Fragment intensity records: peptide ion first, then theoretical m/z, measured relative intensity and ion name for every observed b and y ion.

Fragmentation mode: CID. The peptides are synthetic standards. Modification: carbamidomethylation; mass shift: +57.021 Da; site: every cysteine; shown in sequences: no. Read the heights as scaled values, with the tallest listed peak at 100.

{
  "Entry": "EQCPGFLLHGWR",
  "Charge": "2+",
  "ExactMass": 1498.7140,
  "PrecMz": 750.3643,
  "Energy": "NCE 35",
  "peakList": [[258.108, 2, "b2"], [361.198, 3, "y2"], [391.227, 3, "y6^2+"], [418.139, 32, "b3"], [418.220, 32, "y3"], [464.761, 1, "y7^2+"], [493.272, 2, "y8^2+"], [515.192, 1, "b4"], [541.758, 20, "b9^2+"], [541.798, 20, "y9^2+"], [555.279, 38, "y4"], [570.269, 1, "b10^2+"], [572.213, 1, "b5"], [621.814, 52, "y10^2+"], [663.308, 1, "b11^2+"], [668.363, 25, "y5"], [685.843, 6, "y11^2+"], [719.282, 8, "b6"], [781.447, 25, "y6"], [832.366, 5, "b7"], [928.515, 8, "y7"], [945.450, 8, "b8"], [985.537, 6, "y8"], [1082.509, 100, "b9"], [1082.589, 100, "y9"], [1139.530, 2, "b10"], [1242.620, 13, "y10"], [1325.609, 6, "b11"], [1370.679, 1, "y11"]]
}

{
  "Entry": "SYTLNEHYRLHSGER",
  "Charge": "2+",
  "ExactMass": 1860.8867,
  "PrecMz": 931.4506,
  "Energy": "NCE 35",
  "peakList": [[304.162, 1, "y2"], [352.150, 6, "b3"], [361.183, 4, "y3"], [423.193, 1, "b7^2+"], [427.733, 1, "y7^2+"], [448.215, 16, "y4"], [465.234, 1, "b4"], [509.265, 2, "y8^2+"], [577.794, 100, "y9^2+"], [579.277, 4, "b5"], [582.775, 3, "b9^2+"], [585.274, 28, "y5"], [639.317, 4, "b10^2+"], [642.316, 16, "y10^2+"], [698.358, 53, "y6"], [699.337, 22, "y11^2+"], [707.847, 23, "b11^2+"], [708.320, 23, "b6"], [751.363, 6, "b12^2+"], [755.879, 15, "y12^2+"], [779.873, 3, "b13^2+"], [806.403, 14, "y13^2+"], [844.395, 28, "b14^2+"], [845.379, 22, "b7"], [854.459, 12, "y7"], [1008.442, 15, "b8"], [1017.522, 8, "y8"], [1154.581, 9, "y9"], [1164.543, 33, "b9"], [1277.627, 20, "b10"], [1283.624, 2, "y10"], [1397.667, 8, "y11"], [1414.686, 22, "b11"], [1501.718, 2, "b12"], [1510.751, 1, "y12"], [1558.740, 4, "b13"], [1611.799, 1, "y13"], [1687.782, 62, "b14"]]
}

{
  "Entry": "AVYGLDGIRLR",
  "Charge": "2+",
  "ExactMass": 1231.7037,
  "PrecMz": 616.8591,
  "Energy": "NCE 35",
  "peakList": [[175.119, 3, "y1"], [288.203, 11, "y2"], [307.708, 100, "y5^2+"], [334.176, 10, "b3"], [365.222, 4, "y6^2+"], [391.198, 7, "b4"], [444.304, 3, "y3"], [450.275, 16, "y8^2+"], [473.261, 1, "b9^2+"], [504.282, 10, "b5"], [529.803, 1, "b10^2+"], [531.806, 47, "y9^2+"], [557.388, 4, "y4"], [581.341, 10, "y10^2+"], [619.309, 1, "b6"], [676.330, 1, "b7"], [729.437, 9, "y6"], [789.414, 1, "b8"], [842.521, 1, "y7"], [899.542, 4, "y8"], [945.515, 9, "b9"], [1058.599, 15, "b10"], [1062.605, 2, "y9"]]
}

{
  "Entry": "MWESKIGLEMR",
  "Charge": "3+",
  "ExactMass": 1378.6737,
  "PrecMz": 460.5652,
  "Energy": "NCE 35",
  "peakList": [[175.119, 3, "y1"], [218.105, 1, "y3^2+"], [303.157, 2, "y5^2+"], [306.159, 8, "y2"], [318.127, 22, "b2"], [359.699, 4, "y6^2+"], [388.194, 5, "b6^2+"], [423.747, 29, "y7^2+"], [435.202, 5, "y3"], [447.170, 5, "b3"], [467.263, 7, "y8^2+"], [473.247, 1, "b8^2+"], [531.784, 100, "y9^2+"], [534.202, 2, "b4"], [537.768, 1, "b9^2+"], [548.286, 2, "y4"], [603.288, 4, "b10^2+"], [605.308, 9, "y5"], [624.824, 96, "y10^2+"], [662.297, 5, "b5"], [718.392, 5, "y6"], [775.381, 1, "b6"], [832.402, 1, "b7"], [846.487, 1, "y7"], [933.519, 1, "y8"], [945.486, 1, "b8"], [1062.561, 1, "y9"], [1074.529, 1, "b9"]]
}

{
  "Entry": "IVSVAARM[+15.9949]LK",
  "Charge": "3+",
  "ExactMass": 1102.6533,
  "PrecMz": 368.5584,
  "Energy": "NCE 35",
  "peakList": [[147.113, 1, "y1"], [204.120, 1, "y3^2+"], [213.160, 11, "b2"], [260.197, 1, "y2"], [282.170, 1, "y4^2+"], [300.192, 1, "b3"], [317.689, 1, "y5^2+"], [349.221, 10, "b7^2+"], [353.207, 1, "y6^2+"], [399.260, 1, "b4"], [402.742, 1, "y7^2+"], [407.232, 1, "y3"], [422.739, 1, "b8^2+"], [446.258, 100, "y8^2+"], [470.297, 1, "b5"], [479.281, 1, "b9^2+"], [495.792, 22, "y9^2+"], [541.334, 1, "b6"], [563.333, 1, "y4"], [634.370, 1, "y5"], [697.436, 1, "b7"], [705.408, 1, "y6"], [804.476, 1, "y7"], [844.471, 1, "b8"], [891.508, 1, "y8"]]
}

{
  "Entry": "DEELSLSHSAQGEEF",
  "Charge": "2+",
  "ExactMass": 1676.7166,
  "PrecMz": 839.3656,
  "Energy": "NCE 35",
  "peakList": [[245.077, 1, "b2"], [295.129, 6, "y2"], [374.119, 4, "b3"], [424.171, 2, "y3"], [456.209, 1, "b8^2+"], [481.193, 12, "y4"], [487.203, 4, "b4"], [496.209, 1, "y9^2+"], [535.243, 1, "b10^2+"], [552.751, 1, "y10^2+"], [574.235, 3, "b5"], [596.267, 1, "y11^2+"], [599.273, 4, "b11^2+"], [609.251, 17, "y5"], [627.784, 4, "b12^2+"], [652.810, 1, "y12^2+"], [680.289, 2, "y6"], [687.320, 3, "b6"], [692.305, 19, "b13^2+"], [717.331, 2, "y13^2+"], [756.826, 100, "b14^2+"], [767.321, 3, "y7"], [774.352, 2, "b7"], [904.380, 4, "y8"], [911.411, 4, "b8"], [991.412, 11, "y9"], [998.443, 4, "b9"], [1069.480, 34, "b10"], [1104.496, 4, "y10"], [1191.528, 12, "y11"], [1197.538, 67, "b11"], [1254.560, 8, "b12"], [1304.612, 2, "y12"], [1383.602, 46, "b13"], [1433.654, 1, "y13"], [1512.645, 1, "b14"]]
}

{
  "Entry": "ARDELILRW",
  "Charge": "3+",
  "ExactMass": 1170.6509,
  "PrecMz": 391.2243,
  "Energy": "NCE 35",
  "peakList": [[172.090, 1, "b3^2+"], [181.103, 1, "y2^2+"], [205.097, 3, "y1"], [228.146, 1, "b2"], [236.611, 1, "b4^2+"], [237.645, 12, "y3^2+"], [293.153, 15, "b5^2+"], [294.187, 34, "y4^2+"], [343.172, 1, "b3"], [349.695, 71, "b6^2+"], [350.729, 3, "y5^2+"], [361.198, 10, "y2"], [406.237, 10, "b7^2+"], [415.250, 1, "y6^2+"], [472.215, 8, "b4"], [474.282, 100, "y3"], [484.288, 12, "b8^2+"], [550.814, 1, "y8^2+"], [585.299, 49, "b5"], [587.366, 24, "y4"], [698.383, 7, "b6"], [700.450, 1, "y5"], [811.467, 1, "b7"]]
}